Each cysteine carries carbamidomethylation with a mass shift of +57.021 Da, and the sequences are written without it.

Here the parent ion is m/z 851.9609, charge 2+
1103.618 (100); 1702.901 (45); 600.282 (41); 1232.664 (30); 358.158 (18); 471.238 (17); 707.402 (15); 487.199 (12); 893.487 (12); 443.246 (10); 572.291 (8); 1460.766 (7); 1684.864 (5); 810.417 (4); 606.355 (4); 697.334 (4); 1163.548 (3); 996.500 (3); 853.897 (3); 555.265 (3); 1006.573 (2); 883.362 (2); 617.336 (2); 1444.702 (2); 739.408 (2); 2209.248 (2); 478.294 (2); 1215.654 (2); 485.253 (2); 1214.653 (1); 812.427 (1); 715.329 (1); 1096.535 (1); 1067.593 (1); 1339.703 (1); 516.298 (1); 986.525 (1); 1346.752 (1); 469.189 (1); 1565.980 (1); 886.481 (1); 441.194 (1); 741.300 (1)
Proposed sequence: IEDIEPIWTQLFAK
P(correct): 0.90
Monoisotopic mass: 1701.8978 Da; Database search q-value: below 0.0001; Source protein: Large ribosomal subunit protein P1 (PDIGIT_LOCUS11684, A0A9W4XNM5); Residues the ladder does not order: I1-E2, L11-K14
Identified fragments: 478.294 y4, 606.355 y5, 707.402 y6, 893.487 y7, 1006.573 y8, 1103.618 y9, 1232.664 y10, 1460.766 y12, 358.158 b3, 471.238 b4, 600.282 b5, 697.334 b6, 810.417 b7, 996.500 b8, 1214.653 y10-18, 443.246 a4, 572.291 a5, 1702.901 prec, 487.199 internal EDIE, 739.408 internal PIWTQL, 1215.654 y10-18 isotope

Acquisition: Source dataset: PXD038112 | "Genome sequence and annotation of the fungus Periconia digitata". The sample was taken from Periconia digitata. The sample: strain: Y3 (CNCM I-4278); material: mycelium. Cleavage enzyme: trypsin. Spectra were acquired on timsTOF Pro.